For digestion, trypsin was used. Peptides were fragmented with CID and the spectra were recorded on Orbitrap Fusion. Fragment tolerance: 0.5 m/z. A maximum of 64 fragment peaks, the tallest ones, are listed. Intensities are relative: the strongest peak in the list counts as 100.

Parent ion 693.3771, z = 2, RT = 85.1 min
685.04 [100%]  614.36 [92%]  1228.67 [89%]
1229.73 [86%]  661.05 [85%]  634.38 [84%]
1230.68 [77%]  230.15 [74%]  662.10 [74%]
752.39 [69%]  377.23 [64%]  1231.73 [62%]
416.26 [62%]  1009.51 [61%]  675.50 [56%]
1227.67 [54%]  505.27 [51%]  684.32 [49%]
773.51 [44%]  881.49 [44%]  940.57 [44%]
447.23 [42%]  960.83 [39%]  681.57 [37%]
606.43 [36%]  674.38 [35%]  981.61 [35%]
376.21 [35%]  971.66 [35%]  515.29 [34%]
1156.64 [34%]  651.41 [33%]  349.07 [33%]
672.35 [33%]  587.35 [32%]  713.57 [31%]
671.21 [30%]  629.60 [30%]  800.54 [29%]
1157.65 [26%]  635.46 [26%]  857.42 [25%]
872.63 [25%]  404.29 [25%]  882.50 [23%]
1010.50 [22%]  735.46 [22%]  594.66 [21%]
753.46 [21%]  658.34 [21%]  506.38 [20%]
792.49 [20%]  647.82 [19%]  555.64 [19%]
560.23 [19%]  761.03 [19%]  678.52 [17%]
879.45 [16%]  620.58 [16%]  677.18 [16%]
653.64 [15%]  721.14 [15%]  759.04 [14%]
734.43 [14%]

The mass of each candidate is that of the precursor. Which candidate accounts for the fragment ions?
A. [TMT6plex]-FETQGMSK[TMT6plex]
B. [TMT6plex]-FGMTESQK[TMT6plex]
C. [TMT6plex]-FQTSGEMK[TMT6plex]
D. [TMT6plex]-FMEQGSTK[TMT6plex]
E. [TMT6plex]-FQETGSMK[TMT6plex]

E, that is, [TMT6plex]-FQETGSMK[TMT6plex].

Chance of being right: 0.99
Peak labels: y1 376.21, y4 651.41, y5 752.39, y6 881.49, y7 1009.51, b1 377.23, b2 505.27, b3 634.38, b4 735.46, b5 792.49, b6 879.45, b7 1010.50, y5-H2O 734.43, a3 606.43, precursor-H2O^2 684.32, b2 M+1 506.38, b3 M+1 635.46, y5 M+1 753.46, y6 M+1 882.50